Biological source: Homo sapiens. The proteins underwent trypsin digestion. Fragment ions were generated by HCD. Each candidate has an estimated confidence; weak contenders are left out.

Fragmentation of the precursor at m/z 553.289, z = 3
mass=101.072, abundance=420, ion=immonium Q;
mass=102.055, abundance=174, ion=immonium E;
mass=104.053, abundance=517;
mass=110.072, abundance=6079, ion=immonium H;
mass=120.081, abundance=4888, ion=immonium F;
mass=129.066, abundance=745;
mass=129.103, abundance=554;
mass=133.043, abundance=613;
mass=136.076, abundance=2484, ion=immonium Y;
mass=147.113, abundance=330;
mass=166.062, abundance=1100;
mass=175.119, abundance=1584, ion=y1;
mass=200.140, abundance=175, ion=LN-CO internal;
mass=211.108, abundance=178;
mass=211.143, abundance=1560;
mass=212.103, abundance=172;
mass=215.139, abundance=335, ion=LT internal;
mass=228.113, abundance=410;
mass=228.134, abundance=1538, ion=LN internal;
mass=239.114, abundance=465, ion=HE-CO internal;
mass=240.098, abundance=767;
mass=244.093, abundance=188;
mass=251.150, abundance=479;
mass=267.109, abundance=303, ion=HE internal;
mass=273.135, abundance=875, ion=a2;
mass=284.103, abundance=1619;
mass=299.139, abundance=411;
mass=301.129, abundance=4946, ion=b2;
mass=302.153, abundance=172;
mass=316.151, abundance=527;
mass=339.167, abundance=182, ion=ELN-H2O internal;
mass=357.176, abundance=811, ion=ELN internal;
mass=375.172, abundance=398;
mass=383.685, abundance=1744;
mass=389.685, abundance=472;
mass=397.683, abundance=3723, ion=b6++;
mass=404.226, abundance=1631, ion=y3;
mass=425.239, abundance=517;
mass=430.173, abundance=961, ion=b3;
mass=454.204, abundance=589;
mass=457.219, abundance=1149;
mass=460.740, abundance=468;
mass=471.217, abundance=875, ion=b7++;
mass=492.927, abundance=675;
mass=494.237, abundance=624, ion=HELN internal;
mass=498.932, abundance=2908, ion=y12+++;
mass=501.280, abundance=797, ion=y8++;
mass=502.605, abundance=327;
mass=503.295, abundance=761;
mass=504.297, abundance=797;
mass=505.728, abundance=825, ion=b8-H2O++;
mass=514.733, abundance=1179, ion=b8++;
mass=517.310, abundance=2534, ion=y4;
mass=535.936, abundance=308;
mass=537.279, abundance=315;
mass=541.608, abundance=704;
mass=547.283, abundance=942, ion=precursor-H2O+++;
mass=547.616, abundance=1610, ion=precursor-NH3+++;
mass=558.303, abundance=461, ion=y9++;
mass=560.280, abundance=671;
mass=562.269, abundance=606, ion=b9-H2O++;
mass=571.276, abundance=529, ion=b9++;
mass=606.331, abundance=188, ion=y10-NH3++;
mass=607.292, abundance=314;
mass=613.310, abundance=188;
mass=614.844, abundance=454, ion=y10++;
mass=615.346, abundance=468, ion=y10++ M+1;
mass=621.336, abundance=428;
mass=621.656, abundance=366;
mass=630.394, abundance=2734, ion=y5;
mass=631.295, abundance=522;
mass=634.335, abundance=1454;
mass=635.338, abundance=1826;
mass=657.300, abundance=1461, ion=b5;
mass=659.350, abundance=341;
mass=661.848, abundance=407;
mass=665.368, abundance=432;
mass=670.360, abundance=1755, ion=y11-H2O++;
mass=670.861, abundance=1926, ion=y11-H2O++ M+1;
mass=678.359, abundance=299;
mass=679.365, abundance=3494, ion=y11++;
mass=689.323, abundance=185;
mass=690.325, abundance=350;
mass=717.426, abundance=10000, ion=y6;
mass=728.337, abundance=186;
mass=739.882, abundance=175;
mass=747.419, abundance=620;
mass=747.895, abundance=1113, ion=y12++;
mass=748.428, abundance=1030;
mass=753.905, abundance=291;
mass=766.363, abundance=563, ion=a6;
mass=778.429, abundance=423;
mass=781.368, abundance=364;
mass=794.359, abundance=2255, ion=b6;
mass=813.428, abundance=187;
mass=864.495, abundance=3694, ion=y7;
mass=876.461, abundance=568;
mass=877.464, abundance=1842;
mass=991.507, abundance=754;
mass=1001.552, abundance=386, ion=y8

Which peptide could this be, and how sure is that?
YHELNHFSLLTQR 99%